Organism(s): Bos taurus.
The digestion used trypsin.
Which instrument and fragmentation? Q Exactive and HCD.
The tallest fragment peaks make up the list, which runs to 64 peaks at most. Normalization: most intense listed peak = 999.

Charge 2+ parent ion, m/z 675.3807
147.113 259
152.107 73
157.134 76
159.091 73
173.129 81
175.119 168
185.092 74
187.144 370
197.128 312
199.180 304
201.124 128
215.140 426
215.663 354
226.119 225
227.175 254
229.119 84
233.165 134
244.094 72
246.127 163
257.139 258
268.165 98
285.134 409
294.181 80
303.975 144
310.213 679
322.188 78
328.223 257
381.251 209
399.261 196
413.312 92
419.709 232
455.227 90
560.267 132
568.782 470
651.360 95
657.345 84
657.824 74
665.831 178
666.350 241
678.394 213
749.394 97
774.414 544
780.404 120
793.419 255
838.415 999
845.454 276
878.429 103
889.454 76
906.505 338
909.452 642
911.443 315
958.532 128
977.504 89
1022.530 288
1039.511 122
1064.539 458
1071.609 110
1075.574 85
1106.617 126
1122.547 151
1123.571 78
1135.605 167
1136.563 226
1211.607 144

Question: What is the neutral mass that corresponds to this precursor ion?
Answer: First m/z − 1.00728, then × 2: 1348.747 Da.

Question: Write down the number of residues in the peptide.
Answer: It has 12 residues.

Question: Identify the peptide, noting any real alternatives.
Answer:
* LTLLAPM(+15.99)NSVFK (99%)

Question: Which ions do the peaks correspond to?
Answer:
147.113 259 y1
152.107 73 unknown
157.134 76 unknown
159.091 73 unknown
173.129 81 unknown
175.119 168 unknown
185.092 74 unknown
187.144 370 a2
197.128 312 b2-18
199.180 304 unknown
201.124 128 unknown
215.140 426 b2
215.663 354 unknown
226.119 225 unknown
227.175 254 unknown
229.119 84 unknown
233.165 134 unknown
244.094 72 unknown
246.127 163 unknown
257.139 258 unknown
268.165 98 unknown
285.134 409 unknown
294.181 80 y2
303.975 144 unknown
310.213 679 b3-18
322.188 78 unknown
328.223 257 b3
381.251 209 unknown
399.261 196 int(TLLA)
413.312 92 unknown
419.709 232 y7^2
455.227 90 y8^2
560.267 132 unknown
568.782 470 unknown
651.360 95 unknown
657.345 84 unknown
657.824 74 unknown
665.831 178 unknown
666.350 241 unknown
678.394 213 unknown
749.394 97 unknown
774.414 544 y7-64
780.404 120 unknown
793.419 255 unknown
838.415 999 y7
845.454 276 y8-64
878.429 103 unknown
889.454 76 unknown
906.505 338 unknown
909.452 642 y8
911.443 315 unknown
958.532 128 y9-64
977.504 89 unknown
1022.530 288 y9
1039.511 122 unknown
1064.539 458 unknown
1071.609 110 unknown
1075.574 85 unknown
1106.617 126 unknown
1122.547 151 unknown
1123.571 78 unknown
1135.605 167 y10
1136.563 226 unknown
1211.607 144 unknown

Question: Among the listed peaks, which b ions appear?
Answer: b2 and b3.